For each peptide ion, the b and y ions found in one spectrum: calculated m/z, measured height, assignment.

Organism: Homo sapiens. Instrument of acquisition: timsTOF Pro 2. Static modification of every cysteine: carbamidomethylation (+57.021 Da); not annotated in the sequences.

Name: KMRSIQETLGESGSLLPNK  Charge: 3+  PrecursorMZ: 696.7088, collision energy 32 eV
261.156[100] <y2>
503.276[45] <b4>
736.883[69] <y14++>
793.425[78] <y15++>
914.485[41] <b17++>
914.992[19] <y17++>

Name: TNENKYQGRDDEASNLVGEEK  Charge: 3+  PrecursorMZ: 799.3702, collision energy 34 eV
345.140[40] <b3>
459.183[100] <b4>
462.219[29] <y4>
653.294[50] <y12++>
750.342[29] <b6>
759.855[62] <y14++>
875.447[24] <y8>
905.416[26] <y16++>
935.422[39] <b8>
969.464[88] <y17++>
1026.485[49] <y18++>

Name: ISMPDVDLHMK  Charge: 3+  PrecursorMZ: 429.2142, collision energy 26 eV
278.153[100] <y2>
415.212[16] <y3>
429.213[62] <y7++>
477.739[95] <y8++>
528.296[33] <y4>
643.312[63] <b6>
643.323[36] <y5>
742.392[78] <y6>
857.419[36] <y7>
954.471[60] <y8>

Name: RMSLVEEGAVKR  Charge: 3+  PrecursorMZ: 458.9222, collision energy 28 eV
303.214[33] <y2>
358.692[24] <b6++>
375.181[49] <b3>
402.282[38] <y3>
451.724[17] <b8++>
473.319[9] <y4>
487.242[22] <b9++>
488.265[100] <b4>
530.341[50] <y5>
587.333[25] <b5>
659.383[44] <y6>
716.376[13] <b6>
788.426[26] <y7>
845.419[10] <b7>
887.495[12] <y8>
902.440[14] <b8>

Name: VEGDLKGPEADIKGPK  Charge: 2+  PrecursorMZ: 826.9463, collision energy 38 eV
301.187[68] <y3>
401.167[64] <b4>
429.282[51] <y4>
514.251[39] <b5>
542.366[77] <y5>
642.346[58] <b6>
657.393[11] <y6>
699.367[74] <b7>
728.430[100] <y7>
954.525[43] <y9>
1011.547[56] <y10>
1139.642[44] <y11>
1224.611[23] <b12>
1352.706[37] <b13>
1409.727[77] <b14>

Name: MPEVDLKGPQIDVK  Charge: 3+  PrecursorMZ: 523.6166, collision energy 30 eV
499.306[46] <y9++>
556.819[100] <y10++>
572.238[10] <b5>
606.353[33] <y11++>
670.875[18] <y12++>
719.401[30] <y13++>
756.425[18] <y7>
884.520[30] <y8>
997.604[28] <y9>
1112.631[25] <y10>
1211.699[42] <y11>

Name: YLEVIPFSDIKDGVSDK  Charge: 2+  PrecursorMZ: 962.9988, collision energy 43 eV
277.155[38] <b2>
349.172[55] <y3>
406.197[63] <b3>
505.262[94] <y5>
505.266[100] <b4>
618.350[81] <b5>
620.289[38] <y6>
861.468[46] <y8>
949.503[11] <b8>
976.495[22] <y9>
1063.527[11] <y10>
1177.614[28] <b10>
1210.595[22] <y11>
1307.648[89] <y12>
1420.732[11] <y13>
1420.736[14] <b12>
1648.843[24] <y15>